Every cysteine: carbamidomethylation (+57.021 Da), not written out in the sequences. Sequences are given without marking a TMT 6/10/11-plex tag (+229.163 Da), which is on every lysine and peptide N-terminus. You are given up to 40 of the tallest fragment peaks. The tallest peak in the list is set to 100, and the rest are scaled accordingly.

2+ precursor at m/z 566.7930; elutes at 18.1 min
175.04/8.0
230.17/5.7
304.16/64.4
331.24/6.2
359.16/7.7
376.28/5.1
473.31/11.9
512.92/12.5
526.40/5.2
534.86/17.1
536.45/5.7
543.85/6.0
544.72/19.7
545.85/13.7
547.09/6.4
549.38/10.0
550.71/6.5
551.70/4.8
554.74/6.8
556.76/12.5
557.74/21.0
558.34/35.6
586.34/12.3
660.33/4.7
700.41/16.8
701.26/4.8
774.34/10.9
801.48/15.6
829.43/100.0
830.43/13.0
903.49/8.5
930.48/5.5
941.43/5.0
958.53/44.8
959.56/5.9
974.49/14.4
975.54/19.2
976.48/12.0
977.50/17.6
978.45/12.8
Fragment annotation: y1 (175.04), y2 (304.16), y5 (660.33), y6 (774.34), b1 (359.16), b2 (473.31), b3 (586.34), b4 (700.41), b5 (829.43), b6 (958.53), b6-NH3 (941.43), a1 (331.24), a6 (930.48), precursor-H2O++ (557.74), b4 13C (701.26), b5 13C (830.43), b6 13C (959.56)
Rank 1: ENLNEER
How sure: 98%
PTMs: only the fixed ones
Elemental formula: C43[13C]4H78N13[15N]O18
Share of listed intensity explained: 56%
Cleavages seen: 6 of 6
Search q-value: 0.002
Organism: Mus musculus

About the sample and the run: The origin of the sample is Mus musculus. The study tests whether alternative complement pathway factor B (Cfb) is needed for sub-RPE deposit formation in Efemp1 R345W knock-in mice, a model with features of age-related macular degeneration. Eye proteomes from aged mice of different genotypes were compared by TMT11 multiplexed quantitative proteomics. All runs are fractions of one pooled labelled sample. For digestion, trypsin was used. Note that the data were acquired on Orbitrap Fusion Lumos with CID fragmentation. Fragment m/z values are accurate only to about 0.5.